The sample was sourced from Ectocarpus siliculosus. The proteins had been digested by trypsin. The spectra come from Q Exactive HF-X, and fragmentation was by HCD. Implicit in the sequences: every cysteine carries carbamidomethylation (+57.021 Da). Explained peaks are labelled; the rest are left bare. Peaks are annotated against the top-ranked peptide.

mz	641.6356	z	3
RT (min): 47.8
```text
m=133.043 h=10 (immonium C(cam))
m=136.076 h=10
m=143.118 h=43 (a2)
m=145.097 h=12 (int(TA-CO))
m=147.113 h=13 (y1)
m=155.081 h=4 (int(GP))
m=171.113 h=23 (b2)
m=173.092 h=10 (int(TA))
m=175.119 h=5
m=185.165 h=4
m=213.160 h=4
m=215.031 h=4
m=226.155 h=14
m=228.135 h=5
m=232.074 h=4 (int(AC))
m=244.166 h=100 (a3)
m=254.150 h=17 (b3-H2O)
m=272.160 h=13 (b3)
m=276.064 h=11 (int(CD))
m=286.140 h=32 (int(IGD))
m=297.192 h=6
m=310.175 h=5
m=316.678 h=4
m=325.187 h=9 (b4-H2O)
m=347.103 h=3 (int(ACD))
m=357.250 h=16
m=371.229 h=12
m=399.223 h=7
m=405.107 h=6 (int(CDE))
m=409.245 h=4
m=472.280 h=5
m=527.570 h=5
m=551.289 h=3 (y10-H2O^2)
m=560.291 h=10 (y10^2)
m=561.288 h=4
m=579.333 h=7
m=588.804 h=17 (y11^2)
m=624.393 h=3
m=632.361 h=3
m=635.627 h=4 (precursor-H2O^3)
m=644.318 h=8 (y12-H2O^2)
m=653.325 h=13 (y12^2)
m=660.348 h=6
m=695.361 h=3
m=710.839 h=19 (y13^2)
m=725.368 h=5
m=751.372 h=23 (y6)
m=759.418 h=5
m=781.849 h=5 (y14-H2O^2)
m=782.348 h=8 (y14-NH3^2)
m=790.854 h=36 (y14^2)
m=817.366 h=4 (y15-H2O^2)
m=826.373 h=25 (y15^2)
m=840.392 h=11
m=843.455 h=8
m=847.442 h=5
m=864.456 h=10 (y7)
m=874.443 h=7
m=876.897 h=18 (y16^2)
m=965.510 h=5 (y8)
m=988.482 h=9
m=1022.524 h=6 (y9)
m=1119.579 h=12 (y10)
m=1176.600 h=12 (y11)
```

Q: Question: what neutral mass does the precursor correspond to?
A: M = (m/z − 1.00728) × 3 = 1921.885 Da.

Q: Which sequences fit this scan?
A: GLTACDEGPGTIGDRFEK (0.99)

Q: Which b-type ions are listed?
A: b2 and b3.

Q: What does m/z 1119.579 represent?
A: You are looking at y10 at m/z 1119.579, which corresponds to the last 10 residues (PGTIGDRFEK), charge 1+.

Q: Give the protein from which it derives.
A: fructose-bisphosphate aldolase (FBA1, D7FPZ7), residues 84 to 101.

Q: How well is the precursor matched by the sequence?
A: Referenced to the computed m/z of 641.6353, the error is +0.5 ppm.